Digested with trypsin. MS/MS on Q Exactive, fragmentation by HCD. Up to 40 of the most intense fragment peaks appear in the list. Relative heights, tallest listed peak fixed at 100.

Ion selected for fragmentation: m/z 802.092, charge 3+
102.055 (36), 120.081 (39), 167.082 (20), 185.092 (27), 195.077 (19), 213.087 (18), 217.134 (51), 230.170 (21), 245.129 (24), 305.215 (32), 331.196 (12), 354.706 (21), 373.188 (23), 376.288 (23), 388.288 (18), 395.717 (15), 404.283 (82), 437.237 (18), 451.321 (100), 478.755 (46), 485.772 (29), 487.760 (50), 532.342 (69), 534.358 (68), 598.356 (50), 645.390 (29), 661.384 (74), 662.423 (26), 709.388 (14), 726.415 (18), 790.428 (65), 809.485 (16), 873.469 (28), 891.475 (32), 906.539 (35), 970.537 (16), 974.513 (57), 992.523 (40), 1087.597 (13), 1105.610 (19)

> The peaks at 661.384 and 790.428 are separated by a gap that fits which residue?
The peaks are 129.044 apart, matching glutamate (E) with residue mass 129.043.

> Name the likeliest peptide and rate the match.
[+304.2071]-VQEETTLVDDPFQM[+15.9949]K[+304.2071]
Conf.: 0.99

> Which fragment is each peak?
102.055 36 immonium E
120.081 39 immonium F
167.082 20 none
185.092 27 internal-DP-CO
195.077 19 none
213.087 18 internal-DP
217.134 51 internal-PF-CO
230.170 21 none
245.129 24 internal-PF
305.215 32 tag ion
331.196 12 none
354.706 21 none
373.188 23 internal-PFQ
376.288 23 a1+
388.288 18 none
395.717 15 none
404.283 82 b1+
437.237 18 none
451.321 100 y1+
478.755 46 none
485.772 29 y5++
487.760 50 none
532.342 69 b2+
534.358 68 y2-CH4SO+
598.356 50 y2+
645.390 29 none
661.384 74 b3+
662.423 26 none
709.388 14 y3-NH3+
726.415 18 y3+
790.428 65 b4+
809.485 16 y4-CH4SO+
873.469 28 none
891.475 32 b5+
906.539 35 y5-CH4SO+
970.537 16 y5+
974.513 57 b6-H2O+
992.523 40 b6+
1087.597 13 b7-H2O+
1105.610 19 b7+

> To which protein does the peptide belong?
Splicing factor C9orf78 (C9orf78, Q9NZ63), residues 58 to 72.

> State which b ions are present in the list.
b1, b2, b3, b4, b5, b6 and b7.